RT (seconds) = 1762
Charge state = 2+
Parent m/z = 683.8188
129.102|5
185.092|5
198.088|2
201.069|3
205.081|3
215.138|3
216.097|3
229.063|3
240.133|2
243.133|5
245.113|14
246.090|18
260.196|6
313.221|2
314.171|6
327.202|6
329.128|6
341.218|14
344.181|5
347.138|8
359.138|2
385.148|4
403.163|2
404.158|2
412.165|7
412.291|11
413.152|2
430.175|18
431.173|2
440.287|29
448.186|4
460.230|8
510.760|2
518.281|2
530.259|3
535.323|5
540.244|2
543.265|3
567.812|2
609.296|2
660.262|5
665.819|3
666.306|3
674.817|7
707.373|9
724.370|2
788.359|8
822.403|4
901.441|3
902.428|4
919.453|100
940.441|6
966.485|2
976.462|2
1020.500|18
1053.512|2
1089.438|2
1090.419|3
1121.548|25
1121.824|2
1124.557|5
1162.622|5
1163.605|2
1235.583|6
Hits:
  MNTTPDGDFQKL (99%)
Calculated mass: 1365.6235 Da
Precursor error: -0.3 ppm
Matched intensity: 59%
Cleavages seen: 8 of 11
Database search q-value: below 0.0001
Peptide ends: one end was not made by the enzyme
Order not fixed by the main ion series: G7-D8, F9-Q10, K11-L12
Explained peaks: internal NT-H2O at 198.088; internal NT at 216.097; b2-NH3 at 229.063; b2 at 246.090; y2 at 260.196; b3-H2O at 329.128; b3 at 347.138; b4-H2O at 430.175; b4 at 448.186; y8(2+) at 460.230; y4 at 535.323; y11-H2O(2+) at 609.296; b6 at 660.262; parent-H2O(2+) at 674.817; y6 at 707.373; y7 at 822.403; y8-H2O at 901.441; y8-NH3 at 902.428; y8 at 919.453; y9 at 1020.500; b10-H2O at 1089.438; b10-NH3 at 1090.419; y10 at 1121.548; y11 at 1235.583

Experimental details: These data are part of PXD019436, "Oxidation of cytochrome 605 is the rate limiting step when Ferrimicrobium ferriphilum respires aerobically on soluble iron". Taxonomy: Ferrimicrobium acidiphilum DSM 19497. Recorded for this sample: strain: DSM 19497; material: cells. Proteolytic enzyme: trypsin. Spectra from Orbitrap Fusion, fragmentation method HCD.